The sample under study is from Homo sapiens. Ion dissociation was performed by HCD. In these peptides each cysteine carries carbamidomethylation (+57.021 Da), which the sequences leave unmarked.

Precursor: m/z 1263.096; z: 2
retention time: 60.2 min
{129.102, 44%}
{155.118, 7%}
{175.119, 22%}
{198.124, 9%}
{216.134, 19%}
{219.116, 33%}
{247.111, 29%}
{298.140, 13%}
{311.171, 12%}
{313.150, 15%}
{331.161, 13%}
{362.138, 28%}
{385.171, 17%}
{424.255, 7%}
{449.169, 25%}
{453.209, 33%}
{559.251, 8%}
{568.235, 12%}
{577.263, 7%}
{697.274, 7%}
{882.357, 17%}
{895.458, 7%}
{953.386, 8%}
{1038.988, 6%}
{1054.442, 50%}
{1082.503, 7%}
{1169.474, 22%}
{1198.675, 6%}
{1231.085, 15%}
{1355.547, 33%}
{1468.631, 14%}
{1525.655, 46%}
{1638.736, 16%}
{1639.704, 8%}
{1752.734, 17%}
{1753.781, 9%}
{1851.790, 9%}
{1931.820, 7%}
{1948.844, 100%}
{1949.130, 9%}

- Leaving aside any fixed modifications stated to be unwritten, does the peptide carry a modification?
  The answer is yes: oxidation on M1.

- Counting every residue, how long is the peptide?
  Peptide length = 22 residues.

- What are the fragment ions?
  175.119 → y1+ +R
453.209 → y3+ +YD
568.235 → y4+ +D
697.274 → y5+ +E
882.357 → y7+ +GQ
953.386 → y8+ +A
1054.442 → y9+ +T
1169.474 → y10+ +D
1355.547 → y11+ +W
1468.631 → y12+ +L
1525.655 → y13+ +G
1638.736 → y14+ +L
247.111 → b2+ +M[Oxidation]V
362.138 → b3+ +D
449.169 → b4+ +S
577.263 → b5+ +K
298.140 → b3-CH4SO+
385.171 → b4-CH4SO+
559.251 → b5-H2O+
219.116 → a2+
1231.085 → precursor-CH4SO++
198.124 → internal SK-H2O
216.134 → internal SK
311.171 → internal PVN
313.150 → internal DSK-H2O
331.161 → internal DSK
424.255 → internal PVNL

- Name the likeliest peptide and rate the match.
  M[Oxidation]VDSKPVNLGLWDTAGQEDYDR, probability 0.90

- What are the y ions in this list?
  y1, y3, y4, y5, y7, y8, y9, y10, y11, y12, y13 and y14.

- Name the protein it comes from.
  Ras-related C3 botulinum toxin substrate 2 (RAC2, P15153), residues 45 to 66.